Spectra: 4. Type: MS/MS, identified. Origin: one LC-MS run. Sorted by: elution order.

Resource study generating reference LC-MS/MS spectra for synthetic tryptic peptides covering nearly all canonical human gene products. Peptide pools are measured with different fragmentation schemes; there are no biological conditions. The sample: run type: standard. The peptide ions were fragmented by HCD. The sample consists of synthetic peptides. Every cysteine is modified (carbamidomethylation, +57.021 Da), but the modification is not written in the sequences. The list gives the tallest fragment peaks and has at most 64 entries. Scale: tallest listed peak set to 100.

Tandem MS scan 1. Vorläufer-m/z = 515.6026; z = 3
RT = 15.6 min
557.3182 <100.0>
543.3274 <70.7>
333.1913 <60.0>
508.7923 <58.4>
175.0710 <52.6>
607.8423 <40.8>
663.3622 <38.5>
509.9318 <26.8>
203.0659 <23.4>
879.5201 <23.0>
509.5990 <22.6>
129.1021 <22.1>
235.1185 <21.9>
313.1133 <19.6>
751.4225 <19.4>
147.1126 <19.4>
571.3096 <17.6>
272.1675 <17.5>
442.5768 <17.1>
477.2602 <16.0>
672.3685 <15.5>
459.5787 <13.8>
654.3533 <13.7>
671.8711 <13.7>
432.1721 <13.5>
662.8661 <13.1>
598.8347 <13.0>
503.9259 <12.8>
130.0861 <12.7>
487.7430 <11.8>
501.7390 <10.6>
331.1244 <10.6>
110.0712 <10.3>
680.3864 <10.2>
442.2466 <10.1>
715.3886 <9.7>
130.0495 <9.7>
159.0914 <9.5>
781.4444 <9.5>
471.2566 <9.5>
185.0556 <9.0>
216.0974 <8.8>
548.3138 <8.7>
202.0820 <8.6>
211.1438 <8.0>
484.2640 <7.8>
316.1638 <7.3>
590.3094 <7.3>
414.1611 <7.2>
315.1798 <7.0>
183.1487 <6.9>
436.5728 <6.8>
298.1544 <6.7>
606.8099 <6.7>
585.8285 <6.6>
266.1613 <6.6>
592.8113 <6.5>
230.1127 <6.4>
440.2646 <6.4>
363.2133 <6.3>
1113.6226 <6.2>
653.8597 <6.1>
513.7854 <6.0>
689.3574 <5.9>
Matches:
1. DSQTPHKAHPIWK (prob. 99%)
Theoretical neutral mass: 1543.7896 Da
Backbone bonds with an ion: 11 of 12
Order taken from the database: P10-I11
Peaks accounted for:
imm. H 110.0712
y1-H2O 129.1021
y1-NH3 130.0861
y1 147.1126
imm. W 159.0914
a2 175.0710
int PI-CO 183.1487
b2-H2O 185.0556
b2 203.0659
int PI 211.1438
int SQ 216.0974
int QT 230.1127
int PH 235.1185
int HK 266.1613
y4^2 272.1675
b3-H2O 313.1133
y2-H2O 315.1798
y2-NH3 316.1638
b3 331.1244
y2 333.1913
int PHK 363.2133
b4-H2O 414.1611
b4 432.1721
y7^2 440.2646
y12^3 477.2602
b9^2 501.7390
y8^2 508.7923
precursor-H2O^3 509.5990
precursor-NH3^3 509.9318
y4 543.3274
y9^2 557.3182
int PHKAH 571.3096
y10-H2O^2 598.8347
b11^2 606.8099
y10^2 607.8423
y11-H2O^2 662.8661
y5-NH3 663.3622
y11^2 671.8711
y11^2 isotope 672.3685
y5 680.3864
y12^2 715.3886
y6 751.4225
y7 879.5201
y9 1113.6226

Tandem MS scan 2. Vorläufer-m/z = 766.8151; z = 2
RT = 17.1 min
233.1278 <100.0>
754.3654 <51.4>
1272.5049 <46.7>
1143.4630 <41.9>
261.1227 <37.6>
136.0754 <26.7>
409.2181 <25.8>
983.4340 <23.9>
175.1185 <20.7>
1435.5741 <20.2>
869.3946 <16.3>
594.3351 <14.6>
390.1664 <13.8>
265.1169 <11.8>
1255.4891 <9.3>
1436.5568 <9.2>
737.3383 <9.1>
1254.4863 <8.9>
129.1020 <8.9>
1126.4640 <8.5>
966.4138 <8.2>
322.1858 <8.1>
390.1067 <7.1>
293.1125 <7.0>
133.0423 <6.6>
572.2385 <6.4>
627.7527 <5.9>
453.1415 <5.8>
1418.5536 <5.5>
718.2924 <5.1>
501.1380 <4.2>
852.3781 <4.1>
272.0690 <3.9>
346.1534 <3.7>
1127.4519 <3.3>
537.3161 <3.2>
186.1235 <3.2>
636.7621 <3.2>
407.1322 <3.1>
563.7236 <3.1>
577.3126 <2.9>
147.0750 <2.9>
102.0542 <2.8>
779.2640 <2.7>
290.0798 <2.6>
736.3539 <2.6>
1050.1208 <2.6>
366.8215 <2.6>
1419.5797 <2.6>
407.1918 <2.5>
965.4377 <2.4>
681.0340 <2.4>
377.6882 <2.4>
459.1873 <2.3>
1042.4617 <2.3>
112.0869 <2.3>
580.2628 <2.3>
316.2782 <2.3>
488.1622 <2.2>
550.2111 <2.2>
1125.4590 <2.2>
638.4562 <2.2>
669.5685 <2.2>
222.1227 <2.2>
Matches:
1. PYECNDCGKSFR (prob. 99%)
Theoretical neutral mass: 1531.6184 Da
Backbone bonds with an ion: 11 of 11
Order taken from the database: none
Peaks accounted for:
imm. E 102.0542
imm. R-NH3 112.0869
imm. C(cam) 133.0423
imm. Y 136.0754
y1 175.1185
int GK 186.1235
a2 233.1278
b2 261.1227
int YE-CO 265.1169
int EC-H2O 272.0690
int EC 290.0798
int YE 293.1125
y2 322.1858
int CGK 346.1534
y6^2 377.6882
int CND 390.1067
b3 390.1664
y3 409.2181
int YEC 453.1415
y4 537.3161
y9-NH3^2 563.7236
y9^2 572.2385
y5-NH3 577.3126
y5 594.3351
y10-H2O^2 627.7527
y10^2 636.7621
y11^2 718.2924
y6-H2O 736.3539
y6-NH3 737.3383
y6 754.3654
b6 779.2640
y7-NH3 852.3781
y7 869.3946
y8-H2O 965.4377
y8-NH3 966.4138
y8 983.4340
y9-H2O 1125.4590
y9 1143.4630
y10-H2O 1254.4863
y10-NH3 1255.4891
y10 1272.5049
y11-NH3 1418.5536
y11 1435.5741

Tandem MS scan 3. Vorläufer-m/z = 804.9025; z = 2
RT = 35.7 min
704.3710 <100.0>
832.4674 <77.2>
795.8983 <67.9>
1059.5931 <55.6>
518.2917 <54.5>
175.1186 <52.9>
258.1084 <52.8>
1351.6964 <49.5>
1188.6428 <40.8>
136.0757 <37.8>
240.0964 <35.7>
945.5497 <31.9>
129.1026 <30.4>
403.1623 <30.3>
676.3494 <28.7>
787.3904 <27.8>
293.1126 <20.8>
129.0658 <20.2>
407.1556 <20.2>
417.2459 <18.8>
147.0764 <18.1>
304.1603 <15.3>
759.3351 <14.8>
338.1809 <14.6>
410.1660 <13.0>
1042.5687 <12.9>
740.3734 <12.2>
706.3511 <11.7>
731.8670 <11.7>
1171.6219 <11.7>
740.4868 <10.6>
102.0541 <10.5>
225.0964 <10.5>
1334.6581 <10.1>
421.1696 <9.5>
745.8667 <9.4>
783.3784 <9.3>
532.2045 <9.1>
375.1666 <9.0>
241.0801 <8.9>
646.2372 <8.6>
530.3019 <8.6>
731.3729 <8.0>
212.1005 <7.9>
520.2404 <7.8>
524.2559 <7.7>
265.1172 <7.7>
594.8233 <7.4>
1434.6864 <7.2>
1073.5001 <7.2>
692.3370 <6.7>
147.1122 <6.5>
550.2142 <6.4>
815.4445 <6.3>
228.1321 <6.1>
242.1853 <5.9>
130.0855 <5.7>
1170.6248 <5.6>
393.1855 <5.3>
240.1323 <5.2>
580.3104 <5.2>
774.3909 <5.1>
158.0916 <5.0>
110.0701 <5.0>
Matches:
1. EQYENLKWTLER (prob. 99%)
Theoretical neutral mass: 1607.7944 Da
Backbone bonds with an ion: 11 of 11
Order taken from the database: none
Peaks accounted for:
a1 102.0541
imm. Y 136.0757
y1-NH3 158.0916
y1 175.1186
int NL 228.1321
b2-H2O 240.0964
b2-NH3 241.0801
int LK 242.1853
b2 258.1084
int YE-CO 265.1172
int YE 293.1126
y2 304.1603
b3-H2O 403.1623
int YEN 407.1556
y3 417.2459
b3 421.1696
y4 518.2917
int YENL 520.2404
y8^2 530.3019
b4-H2O 532.2045
b4 550.2142
y9^2 594.8233
b5-H2O 646.2372
y10^2 676.3494
y5 704.3710
y11-H2O^2 731.3729
y11-NH3^2 731.8670
y11^2 740.3734
b6-H2O 759.3351
precursor-H2O^2 795.8983
y6-NH3 815.4445
y6 832.4674
y7 945.5497
y8-NH3 1042.5687
y8 1059.5931
b8-H2O 1073.5001
y9-H2O 1170.6248
y9-NH3 1171.6219
y9 1188.6428
y10-NH3 1334.6581
y10 1351.6964
b11 1434.6864

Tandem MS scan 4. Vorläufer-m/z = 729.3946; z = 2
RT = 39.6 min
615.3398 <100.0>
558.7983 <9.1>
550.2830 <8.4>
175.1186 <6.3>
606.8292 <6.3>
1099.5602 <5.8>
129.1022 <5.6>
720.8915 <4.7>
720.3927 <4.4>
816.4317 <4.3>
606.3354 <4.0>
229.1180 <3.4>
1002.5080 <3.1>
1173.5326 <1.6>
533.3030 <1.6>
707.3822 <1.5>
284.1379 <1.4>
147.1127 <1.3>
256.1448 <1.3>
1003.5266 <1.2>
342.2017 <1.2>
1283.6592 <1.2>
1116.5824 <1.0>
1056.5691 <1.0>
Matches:
1. LDLPWSGRSGLTR (prob. 90%)
Theoretical neutral mass: 1456.7787 Da
Backbone bonds with an ion: 4 of 12
Order taken from the database: L1-D2, P4-R8, S9-T12
Peaks accounted for:
y1 175.1186
b2 229.1180
int PW-CO 256.1448
int PW 284.1379
b3 342.2017
y5 533.3030
y10-NH3^2 550.2830
y10^2 558.7983
y11-H2O^2 606.3354
y11-NH3^2 606.8292
y11^2 615.3398
precursor-H2O^2 720.3927
precursor-H2O^2 isotope 720.8915
y8-NH3 816.4317
y9-NH3 1002.5080
y10-NH3 1099.5602
y10 1116.5824